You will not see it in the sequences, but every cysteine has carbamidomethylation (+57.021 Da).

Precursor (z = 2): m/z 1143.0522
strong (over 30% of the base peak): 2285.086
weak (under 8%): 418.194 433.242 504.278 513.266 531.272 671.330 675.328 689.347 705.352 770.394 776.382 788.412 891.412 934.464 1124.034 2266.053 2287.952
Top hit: TSTAGIGTVTTEQFDASNAQTGK
Confidence: fairly high
Other contenders: none in contention
Modified residues: none
Monoisotopic mass: 2284.0819 Da
Explained intensity: 93%
Bond coverage: 9 of 22
What each peak is:
418.194 b5
433.242 y4
504.278 y5
513.266 b6-H2O
531.272 b6
671.330 b8-H2O
689.347 b8
705.352 y7
770.394 b9-H2O
776.382 y8
788.412 b9
891.412 y9
934.464 y18(2+)
2285.086 parent

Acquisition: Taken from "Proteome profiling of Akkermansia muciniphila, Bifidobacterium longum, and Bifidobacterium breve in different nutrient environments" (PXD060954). The sample was taken from Akkermansia muciniphila ATCC BAA-835. Conditions of this sample: strain: ATCC BAA-835; treatment: monoculture; medium: BHI base medium; material: cell pellet; time: 24 h. Proteolysis was carried out with trypsin. Acquisition was done on timsTOF Pro.